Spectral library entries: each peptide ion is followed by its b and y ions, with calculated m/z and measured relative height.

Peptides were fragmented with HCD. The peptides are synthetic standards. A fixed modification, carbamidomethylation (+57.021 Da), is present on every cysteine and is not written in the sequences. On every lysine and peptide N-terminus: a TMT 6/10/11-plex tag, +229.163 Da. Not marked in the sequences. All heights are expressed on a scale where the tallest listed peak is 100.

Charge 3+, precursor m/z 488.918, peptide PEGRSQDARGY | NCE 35
182.0812	19	y1
239.1026	8	y2
335.1977	12	b4^2
378.7137	4	b5^2
442.7430	5	b6^2
456.2656	27	b2
466.2408	69	y4
500.2565	100	b7^2
505.2441	41	y9^2
513.2870	4	b3
535.7750	7	b8^2
581.2678	10	y5
709.3264	5	y6
796.3584	11	y7

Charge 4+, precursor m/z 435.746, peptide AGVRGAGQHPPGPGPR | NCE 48
175.1190	29	y1
213.6266	12	y4^2
272.1717	17	y2
290.6637	10	y6^2
301.2073	29	b1
307.2028	13	b4^2
329.1932	20	y3
335.7135	6	b5^2
339.1901	3	y7^2
358.2288	52	b2
371.2321	5	b6^2
399.7428	20	b7^2
426.2459	49	y4
457.2972	35	b3
463.7721	20	b8^2
471.2634	1	b13^3
483.2674	85	y5
500.2596	1	y10^2
532.3016	2	b9^2
564.2889	6	y12^2
580.3202	100	y6
613.3983	3	b4
670.4198	2	b5
677.3729	11	y7
798.4783	20	b7
926.5369	9	b8

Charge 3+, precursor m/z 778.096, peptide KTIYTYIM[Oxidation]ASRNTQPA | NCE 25
187.1077	91	y2
315.1663	2	y3
401.2836	9	b3^2
482.8152	8	b4^2
533.3391	9	b5^2
552.7770	1	y10^2
614.8707	17	b6^2
671.4128	17	b7^2
686.3580	2	y6
744.9305	8	b8^2
780.4490	5	b9^2
823.9650	2	b10^2
844.4272	5	y8
902.0156	1	b11^2
959.0370	2	b12^2
991.4626	7	y9
1009.5609	8	b13^2
1073.5902	100	b14^2
1104.5466	3	y10
1267.6100	1	y11
1368.6576	1	y12

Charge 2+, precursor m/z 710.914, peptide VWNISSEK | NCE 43
329.2386	100	b1
376.2757	49	y1
505.3183	15	y2
515.3179	33	b2
592.3503	22	y3
629.3608	57	b3
679.3824	44	y4
742.4449	16	b4
792.4664	14	y5
829.4769	9	b5
906.5094	16	y6
916.5090	3	b6
1045.5516	4	b7
1092.5887	17	y7

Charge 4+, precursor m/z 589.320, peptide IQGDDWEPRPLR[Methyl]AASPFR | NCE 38
175.1190	29	y1
253.6397	2	y4^2
343.2543	17	b1
419.2401	5	y3
427.9228	100	y11^3
471.3128	8	b2
506.2722	7	y4
514.8036	14	y9^2
528.3343	3	b3
532.9634	99	y13^3
569.6440	4	b12^3
571.3057	35	y14^3
577.3093	6	y5
628.6552	5	y16^3
641.3806	10	y11^2
643.3613	24	b4
646.0128	15	b15^3
648.3464	8	y6
671.3414	9	y17^3
727.3865	12	b17^3
758.3882	63	b5
798.9415	5	y13^2
944.4675	11	b6
1073.5101	14	b7